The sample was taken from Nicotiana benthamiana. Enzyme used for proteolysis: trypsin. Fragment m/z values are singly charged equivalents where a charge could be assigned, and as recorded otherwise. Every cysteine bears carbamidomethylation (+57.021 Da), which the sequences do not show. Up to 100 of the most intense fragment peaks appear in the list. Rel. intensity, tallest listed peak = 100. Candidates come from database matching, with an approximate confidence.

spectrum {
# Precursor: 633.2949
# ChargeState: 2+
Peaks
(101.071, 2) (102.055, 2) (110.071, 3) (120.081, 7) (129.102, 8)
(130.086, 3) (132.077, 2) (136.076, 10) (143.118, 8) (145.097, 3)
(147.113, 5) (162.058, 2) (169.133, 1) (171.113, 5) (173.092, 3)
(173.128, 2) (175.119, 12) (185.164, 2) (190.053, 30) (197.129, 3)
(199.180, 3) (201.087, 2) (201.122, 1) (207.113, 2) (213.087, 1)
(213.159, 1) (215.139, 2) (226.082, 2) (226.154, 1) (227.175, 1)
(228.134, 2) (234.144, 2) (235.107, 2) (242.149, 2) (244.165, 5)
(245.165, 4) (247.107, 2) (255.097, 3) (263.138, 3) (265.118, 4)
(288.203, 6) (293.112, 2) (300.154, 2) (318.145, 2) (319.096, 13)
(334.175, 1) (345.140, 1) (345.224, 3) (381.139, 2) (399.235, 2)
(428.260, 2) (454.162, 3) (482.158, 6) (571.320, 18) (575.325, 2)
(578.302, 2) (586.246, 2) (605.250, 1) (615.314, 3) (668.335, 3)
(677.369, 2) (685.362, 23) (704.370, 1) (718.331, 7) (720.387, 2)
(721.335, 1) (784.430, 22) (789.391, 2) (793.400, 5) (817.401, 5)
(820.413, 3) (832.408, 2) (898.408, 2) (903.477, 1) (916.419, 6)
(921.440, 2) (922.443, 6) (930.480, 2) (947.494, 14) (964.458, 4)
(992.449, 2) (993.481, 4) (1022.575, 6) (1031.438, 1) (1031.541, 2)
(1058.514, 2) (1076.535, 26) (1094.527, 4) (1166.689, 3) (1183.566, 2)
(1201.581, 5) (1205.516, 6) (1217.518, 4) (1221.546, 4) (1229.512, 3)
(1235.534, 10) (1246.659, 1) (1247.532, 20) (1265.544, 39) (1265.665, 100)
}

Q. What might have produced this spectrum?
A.
#1 [Acetyl]-M[Oxidation]EYVNPEGLR	firm, 99%

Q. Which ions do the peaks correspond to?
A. 175.119 is y_1 | 288.203 is y_2 | 345.224 is y_3 | 571.320 is y_5 | 685.362 is y_6 | 784.430 is y_7 | 947.494 is y_8 | 1076.535 is y_9 | 190.053 is b_1 | 319.096 is b_2 | 482.158 is b_3 | 668.335 is y_6-NH3 | 255.097 is b_2-CH4SO | 162.058 is a_1 | 454.162 is a_3 | 300.154 is int EGL | 102.055 is immonium E | 136.076 is immonium Y

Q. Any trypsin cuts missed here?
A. Missed sites: 0.

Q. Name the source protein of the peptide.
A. Exosome complex component RRP41 (LOC104222735, A0A1U7WCE1, Nicotiana sylvestris), residues 1 to 10; the same sequence is also encoded elsewhere (other genes: 2).

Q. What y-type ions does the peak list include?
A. y1, y2, y3, y5, y6, y7, y8 and y9.

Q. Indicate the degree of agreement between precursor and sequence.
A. Calculated m/z: 633.2952; error: -0.4 ppm.